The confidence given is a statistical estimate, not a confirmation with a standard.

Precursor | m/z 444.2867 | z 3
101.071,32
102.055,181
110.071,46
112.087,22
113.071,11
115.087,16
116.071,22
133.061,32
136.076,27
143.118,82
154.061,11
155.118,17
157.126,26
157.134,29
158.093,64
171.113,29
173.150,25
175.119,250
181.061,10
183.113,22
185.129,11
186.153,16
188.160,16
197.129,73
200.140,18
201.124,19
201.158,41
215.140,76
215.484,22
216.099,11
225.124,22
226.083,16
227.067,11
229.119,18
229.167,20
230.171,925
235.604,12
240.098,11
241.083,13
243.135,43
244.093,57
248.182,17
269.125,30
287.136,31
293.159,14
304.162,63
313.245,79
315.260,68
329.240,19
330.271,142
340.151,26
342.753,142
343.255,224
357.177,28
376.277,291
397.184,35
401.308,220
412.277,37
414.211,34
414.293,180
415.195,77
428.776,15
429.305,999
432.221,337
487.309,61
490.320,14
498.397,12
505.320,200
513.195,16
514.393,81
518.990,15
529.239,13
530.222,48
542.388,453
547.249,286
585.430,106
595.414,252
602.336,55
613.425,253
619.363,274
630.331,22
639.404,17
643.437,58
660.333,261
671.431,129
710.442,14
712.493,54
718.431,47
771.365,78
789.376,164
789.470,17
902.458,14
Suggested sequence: IAK[TMT6plex]AVNEK[TMT6plex] [99%]
Formula: C54[13C]8H109N13[15N]2O16
Error: -0.2 ppm
Explained intensity: 39%
Bonds covered: 6 of 7
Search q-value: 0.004
Protein match: Alpha-enolase (ENO1, P06733)
Neutral mass: 1329.838 Da
Order taken from the database: I1-A2
What each peak is: 102.055 E immonium; 157.134 a2; 185.129 b2; 230.171 intact tag; 376.277 y1; 487.309 y2-H2O; 505.320 y2; 514.393 a3; 542.388 b3; 585.430 a4; 595.414 b4-H2O; 602.336 y3-NH3; 613.425 b4; 619.363 y3; 712.493 b5; 718.431 y4; 789.470 y5

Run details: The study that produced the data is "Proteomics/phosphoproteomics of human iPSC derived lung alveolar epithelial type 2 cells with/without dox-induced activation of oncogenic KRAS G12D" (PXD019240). The specimen is from Homo sapiens. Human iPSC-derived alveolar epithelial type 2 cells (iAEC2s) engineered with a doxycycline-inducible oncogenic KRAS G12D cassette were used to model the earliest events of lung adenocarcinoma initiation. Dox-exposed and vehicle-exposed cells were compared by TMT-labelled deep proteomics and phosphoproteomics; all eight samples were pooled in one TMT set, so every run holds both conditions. Recorded for this sample: strain: iPSC line with NKX2-1 GFP and SFTPC tdTomato reporters; material: iPSC-derived alveolar epithelial type 2 cells; genotype: doxycycline-inducible KRAS G12D in AAVS1; extract: whole proteome; tmt mix: doxycycline vs vehicle. Peptides were produced with trypsin as the protease. Instrument = Q Exactive HF-X. Charge deconvolution was applied to those fragments whose charge was readable.